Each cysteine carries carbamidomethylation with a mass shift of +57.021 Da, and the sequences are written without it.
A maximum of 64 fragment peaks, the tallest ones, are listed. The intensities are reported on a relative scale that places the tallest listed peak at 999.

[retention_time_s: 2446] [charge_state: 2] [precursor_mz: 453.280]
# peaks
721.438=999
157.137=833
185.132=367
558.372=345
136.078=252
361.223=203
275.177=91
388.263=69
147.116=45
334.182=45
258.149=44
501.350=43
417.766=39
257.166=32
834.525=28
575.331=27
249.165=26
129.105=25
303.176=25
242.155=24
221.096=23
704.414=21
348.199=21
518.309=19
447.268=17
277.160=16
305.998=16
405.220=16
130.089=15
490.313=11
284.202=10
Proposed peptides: {"ALYGLIQK": "secure"}
Calculated mass: 904.5382 Da | Protein match: GTPase IMAP family member 8 (GIMAP8, Q8ND71) | Protein positions: 384-391 | Protein's organism: Homo sapiens | Order taken from the database: none
Ions assigned: 129.105 y1-H2O+ | 130.089 y1-NH3+ | 136.078 Y immonium | 147.116 y1+ | 157.137 a2+ | 185.132 b2+ | 221.096 YG internal | 242.155 IQ internal | 249.165 LY-CO internal | 257.166 y2-H2O+ | 258.149 y2-NH3+ | 275.177 y2+ | 277.160 LY internal | 284.202 GLI internal | 334.182 LYG internal | 348.199 b3+ | 361.223 y6++ | 388.263 y3+ | 405.220 b4+ | 417.766 y7++ | 447.268 LYGL internal | 490.313 a5+ | 501.350 y4+ | 518.309 b5+ | 558.372 y5+ | 704.414 y6-NH3+ | 721.438 y6+ | 834.525 y7+

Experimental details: The sample analysed here came from Homo sapiens. Proteins were cut into peptides with trypsin. The method of fragmentation was HCD.